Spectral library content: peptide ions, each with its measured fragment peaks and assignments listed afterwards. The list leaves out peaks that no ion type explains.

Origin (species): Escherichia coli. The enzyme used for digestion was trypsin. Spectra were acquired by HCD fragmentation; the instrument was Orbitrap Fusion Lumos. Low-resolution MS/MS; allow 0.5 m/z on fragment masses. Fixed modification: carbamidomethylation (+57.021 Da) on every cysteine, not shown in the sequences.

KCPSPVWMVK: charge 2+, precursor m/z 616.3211
1103.59 (107) <y9>
944.58 (266) <y8 isotope>
943.57 (632) <y8>
855.48 (85) <b7>
846.51 (113) <y7>
760.46 (93) <y6 isotope>
759.49 (275) <y6>
669.39 (101) <b6>
564.31 (60) <y4 isotope>
563.37 (215) <y4>
386.30 (60) <b3>
377.31 (114) <y3>
289.22 (294) <b2>
272.16 (225) <b2-NH3>
271.18 (187) <b2-H2O>
246.24 (149) <y2>
159.11 (144) <Imm-W>
147.16 (206) <y1>
129.18 (1000) <y1-H2O>
Probability: 0.99

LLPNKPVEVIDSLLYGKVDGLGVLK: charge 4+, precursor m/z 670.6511
1149.77 (163) <y11 isotope>
1148.74 (273) <y11>
1057.95 (414) <y20 2+>
985.67 (289) <y10>
845.76 (180) <y16 2+>
800.62 (179) <y8>
789.22 (189) <y15 2+>
701.58 (200) <y7>
653.48 (474) <b12 2+>
586.45 (216) <y6>
459.33 (189) <y13 3+>
260.30 (465) <y2>
227.37 (333) <b2>
199.41 (1000) <a2>
147.33 (154) <y1>
136.30 (304) <Imm-Y>
Probability: 0.99